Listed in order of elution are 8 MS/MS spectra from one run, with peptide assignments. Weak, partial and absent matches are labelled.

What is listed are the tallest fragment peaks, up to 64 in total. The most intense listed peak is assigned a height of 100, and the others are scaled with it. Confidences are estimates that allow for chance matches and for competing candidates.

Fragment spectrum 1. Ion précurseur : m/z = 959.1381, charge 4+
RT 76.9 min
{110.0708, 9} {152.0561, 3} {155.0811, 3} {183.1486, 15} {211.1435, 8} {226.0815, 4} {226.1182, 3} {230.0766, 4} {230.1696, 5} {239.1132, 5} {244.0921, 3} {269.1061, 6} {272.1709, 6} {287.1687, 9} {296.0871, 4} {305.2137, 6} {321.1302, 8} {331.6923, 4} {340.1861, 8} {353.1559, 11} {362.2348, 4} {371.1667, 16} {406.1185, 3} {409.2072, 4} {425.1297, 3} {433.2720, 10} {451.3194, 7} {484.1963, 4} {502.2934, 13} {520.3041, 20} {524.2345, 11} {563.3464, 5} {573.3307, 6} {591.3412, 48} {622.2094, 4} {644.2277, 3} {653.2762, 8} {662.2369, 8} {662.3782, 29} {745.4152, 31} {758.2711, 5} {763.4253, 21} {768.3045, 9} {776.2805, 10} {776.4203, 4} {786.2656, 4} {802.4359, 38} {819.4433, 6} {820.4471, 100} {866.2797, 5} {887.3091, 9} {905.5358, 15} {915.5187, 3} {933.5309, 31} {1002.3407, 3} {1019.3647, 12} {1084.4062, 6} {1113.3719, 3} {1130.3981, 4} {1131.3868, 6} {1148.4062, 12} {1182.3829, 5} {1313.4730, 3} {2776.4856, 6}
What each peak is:
371.1667 y3 +HTN
662.2369 y5 +C[Carbamidomethyl]M
776.2805 y6 +N
1019.3647 y8 +NE
1148.4062 y9 +E
362.2348 b1 +[TMTpro]-G
433.2720 b2 +A
520.3041 b3 +S
591.3412 b4 +A
662.3782 b5 +A
763.4253 b6 +T
820.4471 b7 +G
933.5309 b8 +I
353.1559 y3-18
484.1963 y4-18
644.2277 y5-18
758.2711 y6-18
887.3091 y7-18
1002.3407 y8-17
1130.3981 y9-18
1131.3868 y9-17
502.2934 b3-18
573.3307 b4-18
745.4152 b6-18
802.4359 b7-18
915.5187 b8-18
563.3464 a4
905.5358 a8
183.1486 int(IP-28)
211.1435 int(IP)
226.0815 int(EN-18)
230.0766 int(ND)
239.1132 int(HT)
244.0921 int(EN)
269.1061 int(MH)
340.1861 int(PLE)
406.1185 int(NC[Carbamidomethyl]M)
622.2094 int(PLES[Phospho]D)
110.0708 imm H
305.2137 whole tag
ID: [TMTpro]-GASAATGIPLES[Phospho]DEDSNDNDNDLENENC[Carbamidomethyl]MHTN (favoured, 80%) or [TMTpro]-GASAATGIPLESDEDS[Phospho]NDNDNDLENENC[Carbamidomethyl]MHTN (outside chance, 10%)
The peaks do not settle the modification site.
From protein: Ubiquitin carboxyl-terminal hydrolase 15 (Usp15, Q8R5H1)
Position in protein: 950-981

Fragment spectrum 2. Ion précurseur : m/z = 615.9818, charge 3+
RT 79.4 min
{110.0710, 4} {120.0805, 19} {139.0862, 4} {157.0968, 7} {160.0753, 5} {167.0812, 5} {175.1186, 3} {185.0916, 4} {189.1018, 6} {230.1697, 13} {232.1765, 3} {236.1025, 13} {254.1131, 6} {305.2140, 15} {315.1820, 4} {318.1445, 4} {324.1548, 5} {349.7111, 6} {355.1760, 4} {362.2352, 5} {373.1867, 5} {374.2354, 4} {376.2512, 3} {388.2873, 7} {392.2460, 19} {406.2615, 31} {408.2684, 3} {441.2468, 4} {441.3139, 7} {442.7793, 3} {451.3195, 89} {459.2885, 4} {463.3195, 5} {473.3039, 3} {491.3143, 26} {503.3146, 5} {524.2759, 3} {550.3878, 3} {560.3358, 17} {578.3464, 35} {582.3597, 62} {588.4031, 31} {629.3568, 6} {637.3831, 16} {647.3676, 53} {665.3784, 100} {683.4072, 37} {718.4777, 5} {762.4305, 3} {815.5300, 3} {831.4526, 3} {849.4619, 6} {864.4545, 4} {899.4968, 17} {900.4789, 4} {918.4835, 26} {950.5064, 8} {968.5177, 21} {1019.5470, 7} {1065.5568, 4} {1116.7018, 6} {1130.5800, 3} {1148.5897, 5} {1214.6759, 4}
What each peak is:
451.3195 y1 +K[TMTpro]
582.3597 y2 +M
683.4072 y3 +T
392.2460 b1 +[TMTpro]-S
491.3143 b2 +V
578.3464 b3 +S
665.3784 b4 +S
762.4305 b5 +P
849.4619 b6 +S
899.4968 y5-98
473.3039 b2-18
560.3358 b3-18
647.3676 b4-18
831.4526 b6-18
918.4835 b7-98
1065.5568 b8-98
463.3195 a2
637.3831 a4
157.0968 int(SP-28)
167.0812 int(SP-18)
185.0916 int(SP)
120.0805 imm F
305.2140 whole tag
ID: [TMTpro]-SVSSPSS[Phospho]FTMK[TMTpro] (probable, 95%)
Intensity explained: 68%
From protein: Receptor-type tyrosine-protein phosphatase mu (Ptprm, P28828)
Position in protein: 818-828

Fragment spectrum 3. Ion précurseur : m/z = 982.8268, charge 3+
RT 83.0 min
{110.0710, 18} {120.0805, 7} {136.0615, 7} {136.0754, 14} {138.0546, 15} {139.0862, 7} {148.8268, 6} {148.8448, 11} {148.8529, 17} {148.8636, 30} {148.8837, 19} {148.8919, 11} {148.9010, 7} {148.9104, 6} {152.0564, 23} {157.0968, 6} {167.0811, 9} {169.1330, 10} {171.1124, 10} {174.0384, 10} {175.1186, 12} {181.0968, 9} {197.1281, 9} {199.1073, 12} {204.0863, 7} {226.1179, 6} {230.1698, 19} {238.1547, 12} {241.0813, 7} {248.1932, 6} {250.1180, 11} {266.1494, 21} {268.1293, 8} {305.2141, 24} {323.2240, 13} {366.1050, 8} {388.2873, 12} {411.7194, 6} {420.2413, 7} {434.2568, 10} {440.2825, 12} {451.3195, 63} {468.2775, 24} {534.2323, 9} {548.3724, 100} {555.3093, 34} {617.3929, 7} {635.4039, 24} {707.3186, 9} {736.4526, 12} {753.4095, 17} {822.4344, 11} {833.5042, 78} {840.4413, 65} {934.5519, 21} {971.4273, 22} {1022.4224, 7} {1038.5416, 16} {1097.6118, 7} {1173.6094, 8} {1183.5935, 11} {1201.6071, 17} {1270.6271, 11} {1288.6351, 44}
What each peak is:
451.3195 y1 +K[TMTpro]
548.3724 y2 +P
635.4039 y3 +S
736.4526 y4 +T
833.5042 y5 +P
934.5519 y6 +T
1097.6118 y7 +Y
468.2775 b1 +[TMTpro]-Y
555.3093 b2 +S
753.4095 b4 +PT
840.4413 b5 +S
1038.5416 b7 +PT
1201.6071 b8 +Y
1288.6351 b9 +S
617.3929 y3-18
822.4344 b5-18
1183.5935 b8-18
1270.6271 b9-18
440.2825 a1
1173.6094 a8
169.1330 int(PV-28)
171.1124 int(PT-28)
181.0968 int(PT-18)
197.1281 int(PV)
199.1073 int(PT)
366.1050 int(PTS[Phospho])
136.0754 imm Y
305.2141 whole tag
ID: [TMTpro]-YSPTSPTYSPTS[Phospho]PVYTPTSPK[TMTpro] (probable, 90%) or [TMTpro]-YSPTSPTYSPT[Phospho]SPVYTPTSPK[TMTpro] (outside chance, 10%)
The peaks do not settle the modification site.
Intensity explained: 62%
From protein: DNA-directed RNA polymerase II subunit RPB1 (Polr2a, P08775)
Position in protein: 1888-1908

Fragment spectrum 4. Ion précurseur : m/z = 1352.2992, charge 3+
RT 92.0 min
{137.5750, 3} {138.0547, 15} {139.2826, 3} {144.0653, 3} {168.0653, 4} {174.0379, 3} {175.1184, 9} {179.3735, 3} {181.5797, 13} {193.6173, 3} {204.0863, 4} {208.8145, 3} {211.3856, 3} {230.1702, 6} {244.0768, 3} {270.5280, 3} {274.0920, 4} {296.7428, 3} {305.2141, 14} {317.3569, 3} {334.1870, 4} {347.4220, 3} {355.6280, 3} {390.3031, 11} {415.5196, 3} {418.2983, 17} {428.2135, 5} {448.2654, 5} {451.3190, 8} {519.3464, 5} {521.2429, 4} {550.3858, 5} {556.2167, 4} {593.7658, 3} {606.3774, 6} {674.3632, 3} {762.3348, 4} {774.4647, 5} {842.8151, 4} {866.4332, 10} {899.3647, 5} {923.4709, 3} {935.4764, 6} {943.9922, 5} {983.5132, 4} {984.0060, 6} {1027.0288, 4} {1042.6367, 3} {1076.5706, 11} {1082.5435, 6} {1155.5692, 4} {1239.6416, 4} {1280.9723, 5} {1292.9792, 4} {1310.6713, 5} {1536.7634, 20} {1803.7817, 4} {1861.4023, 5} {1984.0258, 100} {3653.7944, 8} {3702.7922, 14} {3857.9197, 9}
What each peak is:
175.1184 y1 +R
866.4332 y7
1076.5706 y9 +PI
1239.6416 y10 +Y
1310.6713 y11 +A
1536.7634 y13 +PE
943.9922 y16(2+) +PPR
1984.0258 y17 +P
418.2983 b1 +[TMTpro]-I
519.3464 b2 +T
606.3774 b3 +S
935.4764 y16-17(2+)
983.5132 y17-18(2+)
984.0060 y17-17(2+)
1027.0288 y18-98(2+)
1155.5692 y20-98(2+)
774.4647 b5-98
390.3031 a1
428.2135 int(PTQT)
448.2654 int(PPPR)
674.3632 int(PPPRPE)
305.2141 whole tag
ID: [TMTpro]-ITSVS[Phospho]TGNLC[Carbamidomethyl]TEEQS[Phospho]PPPRPEAYPIPTQTYTR (favoured, 70%) or [TMTpro]-ITSVST[Phospho]GNLC[Carbamidomethyl]TEEQS[Phospho]PPPRPEAYPIPTQTYTR (outside chance, 10%)
The peaks do not settle the modification site.
From protein: Afadin (Afdn, Q9QZQ1)
Position in protein: 1197-1228

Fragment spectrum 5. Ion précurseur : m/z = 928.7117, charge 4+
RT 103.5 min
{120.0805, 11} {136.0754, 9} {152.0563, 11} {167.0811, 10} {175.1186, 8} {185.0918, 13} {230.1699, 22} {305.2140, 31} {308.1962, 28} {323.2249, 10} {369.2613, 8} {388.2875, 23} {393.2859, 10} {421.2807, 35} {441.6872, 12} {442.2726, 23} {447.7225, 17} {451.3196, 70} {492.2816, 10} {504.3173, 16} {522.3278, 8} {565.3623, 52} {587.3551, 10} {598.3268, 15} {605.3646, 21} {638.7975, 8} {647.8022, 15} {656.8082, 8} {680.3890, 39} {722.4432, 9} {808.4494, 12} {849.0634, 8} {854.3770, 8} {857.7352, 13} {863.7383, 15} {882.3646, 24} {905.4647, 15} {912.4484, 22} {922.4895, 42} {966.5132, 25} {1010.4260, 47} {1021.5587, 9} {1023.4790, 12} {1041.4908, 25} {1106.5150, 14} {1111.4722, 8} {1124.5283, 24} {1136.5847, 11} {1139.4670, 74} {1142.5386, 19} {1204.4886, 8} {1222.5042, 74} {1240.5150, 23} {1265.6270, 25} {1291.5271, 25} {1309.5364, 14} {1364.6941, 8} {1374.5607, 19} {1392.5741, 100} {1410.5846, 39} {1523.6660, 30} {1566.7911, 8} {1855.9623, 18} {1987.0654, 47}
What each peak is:
451.3196 y1 +K[TMTpro]
565.3623 y2 +N
680.3890 y3 +D
808.4494 y4 +Q
922.4895 y5 +N
1021.5587 y6 +V
1136.5847 y7 +D
1265.6270 y8 +E
1364.6941 y9 +V
1566.7911 y11 +TT
1987.0654 y15
442.2726 b1 +[TMTpro]-H
882.3646 b5
441.6872 b5(2+)
1010.4260 b6 +Q
1139.4670 b7 +E
1240.5150 b8 +T
905.4647 y5-17
598.3268 b3-98
912.4484 b6-98
1041.4908 b7-98
1142.5386 b8-98
1222.5042 b8-18
1309.5364 b9-18
1410.5846 b10-18
1523.6660 b11-18
854.3770 b13-18(2+)
1111.4722 a7
167.0811 int(PS-18)
185.0918 int(PS)
308.1962 int(PPL)
421.2807 int(PPLL)
492.2816 int(PSPPL)
522.3278 int(PPLLT)
605.3646 int(PSPPLL)
305.2140 whole tag
ID: [TMTpro]-HSS[Phospho]GEQETSTLPSPPLLTTVEDVNQDNK[TMTpro] (uncertain, 55%) or [TMTpro]-HS[Phospho]SGEQETSTLPSPPLLTTVEDVNQDNK[TMTpro] (uncertain, 45%)
The peaks do not settle the modification site.
From protein: Granule associated Rac and RHOG effector 1 (Garre1, Q8C5X1)
Position in protein: 933-960

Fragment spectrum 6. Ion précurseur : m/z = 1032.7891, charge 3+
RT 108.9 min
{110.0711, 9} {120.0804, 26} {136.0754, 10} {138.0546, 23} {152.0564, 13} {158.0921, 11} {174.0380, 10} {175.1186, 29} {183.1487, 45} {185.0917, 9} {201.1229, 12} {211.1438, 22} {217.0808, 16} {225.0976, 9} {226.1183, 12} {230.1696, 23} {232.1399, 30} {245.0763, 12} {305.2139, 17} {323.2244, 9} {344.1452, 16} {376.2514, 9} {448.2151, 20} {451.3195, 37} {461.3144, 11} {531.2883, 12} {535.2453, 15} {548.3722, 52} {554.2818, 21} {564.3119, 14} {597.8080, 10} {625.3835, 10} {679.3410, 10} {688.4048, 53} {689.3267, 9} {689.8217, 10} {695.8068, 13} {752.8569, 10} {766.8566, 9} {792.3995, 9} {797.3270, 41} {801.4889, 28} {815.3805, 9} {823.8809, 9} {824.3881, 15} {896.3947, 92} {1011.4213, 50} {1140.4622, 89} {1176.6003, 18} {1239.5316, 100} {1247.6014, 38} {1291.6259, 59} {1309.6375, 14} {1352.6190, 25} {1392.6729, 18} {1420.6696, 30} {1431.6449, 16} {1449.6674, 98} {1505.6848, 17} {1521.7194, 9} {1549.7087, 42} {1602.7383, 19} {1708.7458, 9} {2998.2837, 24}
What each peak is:
175.1186 y1 +R
232.1399 y2 +G
448.2151 y4 +SE
535.2453 y5 +S
797.3270 y7 +MM
896.3947 y8 +V
1011.4213 y9 +D
1140.4622 y10 +E
1239.5316 y11 +V
1352.6190 y12 +I
1449.6674 y13 +P
461.3144 b1 +[TMTpro]-R
158.0921 y1-17
1431.6449 y13-18
688.4048 b4-98
801.4889 b5-98
531.2883 b7-98(2+)
1176.6003 b8-98
1291.6259 b9-98
1420.6696 b10-98
1549.7087 b11-98
823.8809 b12-98(2+)
183.1487 int(PI-28)
211.1438 int(PI)
217.0808 int(SE)
245.0763 int(ED)
344.1452 int(VED)
554.2818 int(PIVED)
305.2139 whole tag
824.3881 b12-98(2+) M+1
ID: [TMTpro]-RGTS[Phospho]LMEDDEEPIVEDVMMSSEGR (favoured, 75%) or [TMTpro]-RGT[Phospho]SLMEDDEEPIVEDVMMSSEGR (outside chance, 20%)
The peaks do not settle the modification site.
From protein: Cohesin subunit SA-2 (Stag2, O35638)
Position in protein: 1158-1181

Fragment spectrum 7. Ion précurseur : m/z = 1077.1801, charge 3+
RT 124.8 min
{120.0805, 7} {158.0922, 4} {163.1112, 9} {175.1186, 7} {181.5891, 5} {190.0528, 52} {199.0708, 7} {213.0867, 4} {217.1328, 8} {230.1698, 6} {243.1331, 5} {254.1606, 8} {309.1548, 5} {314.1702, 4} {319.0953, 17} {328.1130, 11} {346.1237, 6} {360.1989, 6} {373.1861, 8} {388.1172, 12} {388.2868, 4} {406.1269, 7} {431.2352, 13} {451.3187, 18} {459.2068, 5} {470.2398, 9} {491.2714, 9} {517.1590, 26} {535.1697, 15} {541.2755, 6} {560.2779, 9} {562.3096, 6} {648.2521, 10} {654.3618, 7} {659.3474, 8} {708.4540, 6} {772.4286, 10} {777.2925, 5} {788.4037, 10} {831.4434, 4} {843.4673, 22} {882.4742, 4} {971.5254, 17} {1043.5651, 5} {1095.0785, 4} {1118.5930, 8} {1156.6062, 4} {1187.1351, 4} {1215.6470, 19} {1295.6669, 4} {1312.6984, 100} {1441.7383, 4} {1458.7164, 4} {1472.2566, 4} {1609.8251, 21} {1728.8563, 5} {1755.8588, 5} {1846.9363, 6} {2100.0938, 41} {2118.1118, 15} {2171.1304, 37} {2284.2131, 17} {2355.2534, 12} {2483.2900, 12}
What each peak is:
175.1186 y1 +R
360.1989 y4 +AGG
431.2352 y5 +A
560.2779 y6 +E
659.3474 y7 +V
772.4286 y8 +L
843.4673 y9 +A
971.5254 y10 +Q
1118.5930 y11 +F
1215.6470 y12 +P
1312.6984 y13 +P
1441.7383 y14 +E
1609.8251 y16 +PA
190.0528 b1 +[Acetyl]-M[Oxidation]
319.0953 b2 +E
406.1269 b3 +S
535.1697 b4 +E
648.2521 b5 +L
777.2925 b6 +E
158.0922 y1-17
1295.6669 y13-17
1846.9363 y19-98
2100.0938 y21-98
2171.1304 y22-98
2284.2131 y23-98
2355.2534 y24-98
388.1172 b3-18
517.1590 b4-18
243.1331 int(EL)
254.1606 int(PR)
314.1702 int(LEA)
328.1130 int(ESE-18)
346.1237 int(ESE)
373.1861 int(PFQ)
459.2068 int(ESEL)
470.2398 int(PPFQ)
541.2755 int(PPFQA)
654.3618 int(PPFQAL)
120.0805 imm F
ID: [Acetyl]-M[Oxidation]ESELEALAPRPAS[Phospho]PAEPPFQALVEAAGGR (secure, 99%)
Intensity explained: 78%

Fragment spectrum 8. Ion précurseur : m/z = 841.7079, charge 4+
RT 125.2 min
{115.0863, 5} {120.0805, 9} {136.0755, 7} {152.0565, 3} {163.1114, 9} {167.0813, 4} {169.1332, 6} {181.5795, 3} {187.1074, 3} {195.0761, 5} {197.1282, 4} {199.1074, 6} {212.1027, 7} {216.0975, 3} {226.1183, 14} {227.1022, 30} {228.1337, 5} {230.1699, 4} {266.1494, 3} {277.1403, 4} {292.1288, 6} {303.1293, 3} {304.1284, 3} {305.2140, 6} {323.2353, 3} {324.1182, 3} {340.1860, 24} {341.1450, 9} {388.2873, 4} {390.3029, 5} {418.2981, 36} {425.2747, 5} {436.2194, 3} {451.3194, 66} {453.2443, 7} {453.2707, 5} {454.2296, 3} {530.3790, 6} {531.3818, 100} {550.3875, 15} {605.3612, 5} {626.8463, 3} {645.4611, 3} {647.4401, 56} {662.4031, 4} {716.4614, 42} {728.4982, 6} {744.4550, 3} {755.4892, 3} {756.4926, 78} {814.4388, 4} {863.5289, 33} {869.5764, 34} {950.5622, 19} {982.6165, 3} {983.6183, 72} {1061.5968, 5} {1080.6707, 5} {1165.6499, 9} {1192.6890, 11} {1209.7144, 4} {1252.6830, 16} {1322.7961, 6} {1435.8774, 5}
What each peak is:
451.3194 y1 +K[TMTpro]
550.3875 y2 +V
647.4401 y3 +P
814.4388 y4 +S[Phospho]
418.2981 b1 +[TMTpro]-I
531.3818 b2 +L
756.4926 b4 +PQ
869.5764 b5 +I
983.6183 b6 +N
1080.6707 b7 +P
1209.7144 b8 +E
1322.7961 b9 +L
1435.8774 b10 +L
716.4614 y4-98
863.5289 y5-98
950.5622 y6-98
1165.6499 y8-98
1252.6830 y9-98
626.8463 y9-98(2+)
1192.6890 b8-17
390.3029 a1
728.4982 a4
169.1332 int(PV-28)
187.1074 int(SV)
197.1282 int(PV)
199.1074 int(PE-28)
212.1027 int(NP)
216.0975 int(SQ)
226.1183 int(PQ)
227.1022 int(PE)
228.1337 int(IN)
292.1288 int(YQ)
303.1293 int(SSQ)
340.1860 int(PEL)
341.1450 int(NPE)
453.2443 int(PQIN)
453.2707 int(PELL)
454.2296 int(INPE)
120.0805 imm F
136.0755 imm Y
305.2140 whole tag
ID: [TMTpro]-ILPQINPELLYQTSVSSQSFS[Phospho]PVK[TMTpro] (secure, 99%)
Intensity explained: 89%
From protein: MORC family CW-type zinc finger protein 3 (Morc3, F7BJB9)
Position in protein: 485-508

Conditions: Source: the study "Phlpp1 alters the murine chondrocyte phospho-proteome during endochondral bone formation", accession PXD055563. Sample: Mus musculus. Conditions of this sample: material: chondrocytes; extract: phosphopeptide enriched (Fe-NTA); fraction: 03. Digestion: trypsin. Instrument = Orbitrap Fusion Lumos.